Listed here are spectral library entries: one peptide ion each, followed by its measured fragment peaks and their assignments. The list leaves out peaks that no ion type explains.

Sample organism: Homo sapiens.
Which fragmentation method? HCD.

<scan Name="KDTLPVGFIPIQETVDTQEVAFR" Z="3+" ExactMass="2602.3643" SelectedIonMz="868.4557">
<data>
<p mz="120.081" intensity="201" ion="imm F"/>
<p mz="169.133" intensity="204" ion="int. PV-CO"/>
<p mz="175.118" intensity="438" ion="y1"/>
<p mz="183.149" intensity="439" ion="int. LP-CO"/>
<p mz="197.128" intensity="77" ion="int. PV"/>
<p mz="211.143" intensity="230" ion="int. LP"/>
<p mz="226.118" intensity="49" ion="b2-H2O"/>
<p mz="240.097" intensity="61" ion="int. QE-H2O"/>
<p mz="244.127" intensity="311" ion="b2"/>
<p mz="254.149" intensity="139" ion="int. PVG"/>
<p mz="258.107" intensity="165" ion="int. QE"/>
<p mz="322.185" intensity="340" ion="y2"/>
<p mz="339.201" intensity="467" ion="int. PIQ"/>
<p mz="341.143" intensity="124" ion="int. QET-H2O"/>
<p mz="359.154" intensity="79" ion="int. QET"/>
<p mz="393.222" intensity="720" ion="y3"/>
<p mz="401.216" intensity="365" ion="int. PVGF"/>
<p mz="440.248" intensity="147" ion="b4-H2O"/>
<p mz="458.258" intensity="200" ion="b4"/>
<p mz="468.244" intensity="259" ion="int. PIQE"/>
<p mz="492.291" intensity="405" ion="y4"/>
<p mz="514.300" intensity="315" ion="int. PVGFI"/>
<p mz="569.292" intensity="59" ion="int. PIQET"/>
<p mz="621.333" intensity="358" ion="y5"/>
<p mz="654.379" intensity="143" ion="b6"/>
<p mz="711.402" intensity="145" ion="b7"/>
<p mz="732.365" intensity="50" ion="y6-NH3"/>
<p mz="749.393" intensity="317" ion="y6"/>
<p mz="816.909" intensity="69" ion="y14 2+"/>
<p mz="850.439" intensity="494" ion="y7"/>
<p mz="858.470" intensity="296" ion="b8"/>
<p mz="943.558" intensity="56" ion="a9"/>
<p mz="947.457" intensity="156" ion="y8-H2O"/>
<p mz="953.531" intensity="131" ion="b9-H2O"/>
<p mz="954.542" intensity="135" ion="b9-H2O isotope"/>
<p mz="965.464" intensity="1000" ion="y8"/>
<p mz="971.551" intensity="751" ion="b9"/>
<p mz="1064.533" intensity="409" ion="y9"/>
<p mz="1165.583" intensity="229" ion="y10"/>
<p mz="1181.681" intensity="217" ion="b11"/>
<p mz="1276.618" intensity="55" ion="y11-H2O"/>
<p mz="1277.602" intensity="51" ion="y11-NH3"/>
<p mz="1294.623" intensity="196" ion="y11"/>
<p mz="1405.666" intensity="165" ion="y12-NH3"/>
<p mz="1632.824" intensity="57" ion="y14"/>
</data>
</scan>
Chance of being right: 98%

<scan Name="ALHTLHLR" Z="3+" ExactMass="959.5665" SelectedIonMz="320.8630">
<data>
<p mz="110.072" intensity="1000" ion="imm H"/>
<p mz="112.087" intensity="15" ion="imm R-NH3"/>
<p mz="157.108" intensity="17" ion="y1-H2O"/>
<p mz="157.134" intensity="562" ion="a2"/>
<p mz="158.093" intensity="44" ion="y1-NH3"/>
<p mz="175.119" intensity="330" ion="y1"/>
<p mz="185.129" intensity="52" ion="b2"/>
<p mz="187.144" intensity="129" ion="int. TL-CO"/>
<p mz="197.129" intensity="17" ion="int. TL-H2O"/>
<p mz="211.119" intensity="20" ion="int. HT-CO"/>
<p mz="213.135" intensity="79" ion="y3 2+"/>
<p mz="215.139" intensity="17" ion="int. TL"/>
<p mz="221.104" intensity="43" ion="int. HT-H2O"/>
<p mz="223.156" intensity="66" ion="int. LH-CO"/>
<p mz="239.114" intensity="194" ion="int. HT"/>
<p mz="251.151" intensity="260" ion="int. LH"/>
<p mz="259.489" intensity="17" ion="y6 3+"/>
<p mz="269.677" intensity="17" ion="y4 2+"/>
<p mz="271.177" intensity="53" ion="y2-NH3"/>
<p mz="288.203" intensity="390" ion="y2"/>
<p mz="304.177" intensity="41" ion="b3-H2O"/>
<p mz="334.188" intensity="66" ion="int. LHT-H2O"/>
<p mz="352.198" intensity="92" ion="int. LHT"/>
<p mz="364.235" intensity="20" ion="int. LHL"/>
<p mz="379.725" intensity="180" ion="y6-H2O 2+"/>
<p mz="388.731" intensity="52" ion="y6 2+"/>
<p mz="405.225" intensity="18" ion="b4-H2O"/>
<p mz="408.236" intensity="60" ion="y3-NH3"/>
<p mz="423.235" intensity="18" ion="b4"/>
<p mz="425.263" intensity="325" ion="y3"/>
<p mz="465.283" intensity="21" ion="int. LHTL"/>
<p mz="489.258" intensity="20" ion="int. HTLH"/>
<p mz="521.321" intensity="16" ion="y4-NH3"/>
<p mz="538.347" intensity="336" ion="y4"/>
<p mz="621.385" intensity="42" ion="y5-H2O"/>
<p mz="639.395" intensity="463" ion="y5"/>
</data>
</scan>
Chance of being right: 99%